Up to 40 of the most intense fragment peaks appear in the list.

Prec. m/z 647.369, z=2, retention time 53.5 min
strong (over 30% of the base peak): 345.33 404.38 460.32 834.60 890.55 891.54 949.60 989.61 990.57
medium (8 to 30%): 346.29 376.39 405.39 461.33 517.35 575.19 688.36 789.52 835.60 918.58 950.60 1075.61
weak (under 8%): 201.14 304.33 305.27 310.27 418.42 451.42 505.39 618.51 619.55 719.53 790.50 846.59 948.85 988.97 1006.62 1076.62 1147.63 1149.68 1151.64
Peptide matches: {"[iTRAQ8plex]-VTTLDN[Deamidated]GLR": 0.99}
Modifications: an iTRAQ 8-plex tag on the N-terminus and deamidation on N6; Elemental formula: C48[13C]7H96N15[15N]O19; Matched intensity: 84%; Cleavages seen: 7 of 8; Protein: Mitochondrial-processing peptidase subunit alpha (Pmpca, P20069); Residues: 68-76; Measured neutral mass: 1292.723 Da; Order not fixed by the main ion series: L8-R9
Ions assigned:
* 345.33 = y3
* 890.55 = y8
* 989.61 = b7-NH3
* 404.38 = b1
* 460.32 = y4
* 834.60 = b5
* 949.60 = b6
* 891.54 = y8 isotope
* 990.57 = b7-NH3 isotope
* 950.60 = b6 isotope
* 835.60 = b5 isotope
* 789.52 = y7
* 376.39 = a1
* 461.33 = y4 isotope
* 575.19 = y5
* 405.39 = b1 isotope
* 688.36 = y6
* 790.50 = y7 isotope
* 1006.62 = b7
* 505.39 = b2
* 719.53 = b4

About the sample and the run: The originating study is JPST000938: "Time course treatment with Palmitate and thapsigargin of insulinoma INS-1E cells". Organism of origin: Rattus rattus. Sample conditions: material: INS-1E insulinoma cells; strain: INS-1E. Protease for the digest: trypsin. The spectra come from LTQ Orbitrap Velos, and fragmentation was by CID. The fragment scans are low resolution (about ±0.5 m/z).